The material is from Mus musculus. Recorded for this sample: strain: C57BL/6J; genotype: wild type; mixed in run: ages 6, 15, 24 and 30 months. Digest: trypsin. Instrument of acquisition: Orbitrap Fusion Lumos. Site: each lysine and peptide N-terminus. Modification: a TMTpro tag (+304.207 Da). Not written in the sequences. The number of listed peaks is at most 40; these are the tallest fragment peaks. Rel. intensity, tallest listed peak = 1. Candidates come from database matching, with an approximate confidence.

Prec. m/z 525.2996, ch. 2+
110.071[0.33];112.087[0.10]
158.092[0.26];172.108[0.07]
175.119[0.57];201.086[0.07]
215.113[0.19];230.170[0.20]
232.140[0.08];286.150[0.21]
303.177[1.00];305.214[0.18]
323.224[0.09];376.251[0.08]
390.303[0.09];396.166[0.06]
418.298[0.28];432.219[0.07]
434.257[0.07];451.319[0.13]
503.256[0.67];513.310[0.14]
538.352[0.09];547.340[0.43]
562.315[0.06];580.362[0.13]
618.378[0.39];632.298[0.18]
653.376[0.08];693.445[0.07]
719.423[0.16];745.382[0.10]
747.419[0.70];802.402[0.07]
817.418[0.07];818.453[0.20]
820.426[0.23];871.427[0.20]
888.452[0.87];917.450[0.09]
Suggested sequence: LEAEAGR
Conf.: 99%
Modified residues: only the fixed ones | Formula: C38[13C]7H77N11[15N]2O15 | Theoretical neutral mass: 1048.5838 Da | Mass error: +0.8 ppm | Share of listed intensity explained: 64% | Species: Mus musculus | Observed mass: 1048.585 Da
Ion assignments: 112.087 immonium R-NH3 | 158.092 y1-NH3 | 175.119 y1 | 201.086 int(EA) | 215.113 y2-NH3 | 232.140 y2 | 286.150 y3-NH3 | 303.177 y3 | 305.214 tag ion | 390.303 a1 | 418.298 b1 | 432.219 y4 | 503.256 y5 | 547.340 b2 | 618.378 b3 | 632.298 y6 | 719.423 a4 | 747.419 b4 | 818.453 b5